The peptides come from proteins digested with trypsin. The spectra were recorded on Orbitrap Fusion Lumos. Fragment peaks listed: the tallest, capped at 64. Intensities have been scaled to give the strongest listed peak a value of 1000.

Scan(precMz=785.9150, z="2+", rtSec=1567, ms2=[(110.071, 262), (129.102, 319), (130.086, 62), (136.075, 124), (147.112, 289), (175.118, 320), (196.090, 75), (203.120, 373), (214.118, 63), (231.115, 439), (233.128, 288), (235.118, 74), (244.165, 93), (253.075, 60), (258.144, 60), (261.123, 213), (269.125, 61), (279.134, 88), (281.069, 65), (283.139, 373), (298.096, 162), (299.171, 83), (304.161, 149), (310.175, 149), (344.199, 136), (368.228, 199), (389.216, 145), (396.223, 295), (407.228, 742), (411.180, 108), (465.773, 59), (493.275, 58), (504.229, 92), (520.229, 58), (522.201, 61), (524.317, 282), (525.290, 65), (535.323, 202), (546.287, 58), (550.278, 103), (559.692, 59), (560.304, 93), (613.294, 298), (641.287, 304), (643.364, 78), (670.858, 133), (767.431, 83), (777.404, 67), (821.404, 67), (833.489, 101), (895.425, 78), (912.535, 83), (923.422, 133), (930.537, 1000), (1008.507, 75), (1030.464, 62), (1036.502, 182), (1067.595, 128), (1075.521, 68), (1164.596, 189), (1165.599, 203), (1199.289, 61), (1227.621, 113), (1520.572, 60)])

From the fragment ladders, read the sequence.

With m/z 785.9150 and charge 2+, the precursor has a neutral mass of 1569.815 Da.

y series, C-terminal end first, starting from the mass of water plus a proton (19.018):
y1 147.112: +128.094 = K
y2 310.175: +163.063 = Y
y3 407.228: +97.053 = P
y4 535.323: +128.095 = K
y 833.489: +298.166 = a gap (residues unknown)
y 930.537: +97.048 = P
y 1067.595: +137.058 = H
y 1227.621: +160.026 = C(+57.02)
Between the last y ion and the whole peptide (MH+): 343.20 = a gap (residues unknown)

b ladder as read from the N-terminus, with a proton (1.007) as the base:
b2 231.115: +230.108 = possibly E + T, or M + V (order not shown)
b3 344.199: +113.084 = L/I
b4 504.229: +160.030 = C(+57.02)
b5 641.287: +137.058 = H
b 923.422: +282.135 = a gap (residues unknown)
b 1036.502: +113.080 = L/I
b 1164.596: +128.094 = K
End of the b ladder to MH+ - H2O: 388.22 = a gap (residues unknown)

b 923.422 plus y 833.489 differs from the neutral mass plus two protons by 185.08 = possibly A + N, or G + Q (order not shown)

Together the steps give (230.108 Da)LC(cam)HP(185.08 Da)LKPYK, with each open stretch written as its mass. L is written for L/I.

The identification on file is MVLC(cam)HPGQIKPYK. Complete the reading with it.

- MV: calculated 230.109, observed 230.108
- GQ: calculated 185.080, observed 185.08
Calculated mass 1569.816 Da; observed 1569.815 Da.

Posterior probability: 99%
Assignments: 110.071 -> immonium H, 129.102 -> y1-18, 130.086 -> y1-17, 136.075 -> immonium Y, 147.112 -> y1, 203.120 -> a2, 231.115 -> b2, 233.128 -> int(PY-28), 235.118 -> int(HP), 261.123 -> int(PY), 283.139 -> int(PGQ), 298.096 -> int(C(cam)H), 299.171 -> int(GQI), 310.175 -> y2, 344.199 -> b3, 389.216 -> y3-18, 396.223 -> int(PGQI), 407.228 -> y3, 411.180 -> int(LC(cam)H), 465.773 -> y8^2+, 504.229 -> b4, 524.317 -> int(PGQIK), 535.323 -> y4, 613.294 -> a5, 641.287 -> b5, 670.858 -> y11^2+, 777.404 -> precursor-17^2+, 833.489 -> y7, 895.425 -> a8, 923.422 -> b8, 930.537 -> y8, 1008.507 -> a9, 1036.502 -> b9, 1067.595 -> y9, 1164.596 -> b10, 1165.599 -> b10 13C, 1227.621 -> y10